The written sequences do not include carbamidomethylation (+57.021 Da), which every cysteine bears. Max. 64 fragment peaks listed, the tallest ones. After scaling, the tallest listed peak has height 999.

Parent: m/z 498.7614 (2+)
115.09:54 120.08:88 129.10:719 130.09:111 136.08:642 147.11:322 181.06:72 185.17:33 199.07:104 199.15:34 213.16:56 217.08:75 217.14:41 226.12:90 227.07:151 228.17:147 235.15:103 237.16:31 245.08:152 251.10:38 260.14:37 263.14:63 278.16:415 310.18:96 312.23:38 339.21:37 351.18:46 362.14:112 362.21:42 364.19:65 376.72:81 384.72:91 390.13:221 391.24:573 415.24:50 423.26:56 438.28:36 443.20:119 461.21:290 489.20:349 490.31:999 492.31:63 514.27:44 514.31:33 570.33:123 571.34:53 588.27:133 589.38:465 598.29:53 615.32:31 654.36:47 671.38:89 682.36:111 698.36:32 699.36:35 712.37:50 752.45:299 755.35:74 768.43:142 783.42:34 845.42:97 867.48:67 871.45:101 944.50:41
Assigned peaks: y1 +K at 147.11, y2 +M at 278.16, y3 +L at 391.24, y4 +V at 490.31, y5 +V at 589.38, y6 +Y at 752.45, y6^2+ at 376.72, y7 +D at 867.48, b2 +ED at 245.08, y1-H2O at 129.10, y1-NH3 at 130.09, y2-H2O at 260.14, b2-H2O at 227.07, b3-H2O at 390.13, b4-H2O at 489.20, b5-H2O at 588.27, a2 at 217.08, int. VL-CO at 185.17, int. VV at 199.15, int. VL at 213.16, int. YV-CO at 235.15, int. YV at 263.14, int. VVL at 312.23, int. YVV at 362.21, immonium Y at 136.08
Possible sequences:
1) EDYVVLMK, probability 0.99
Chemical formula: C45H73N9O14S
Theoretical neutral mass: 995.4998 Da
Error: +8.5 ppm
Matched intensity: 68%
Bonds covered: 7 of 7
Protein match: tRNA (adenine(58)-N(1))-methyltransferase, mitochondrial (TRMT61B, Q9BVS5)
Species: Homo sapiens

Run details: The sample material stems from Homo sapiens. MS2 fragmentation method: HCD.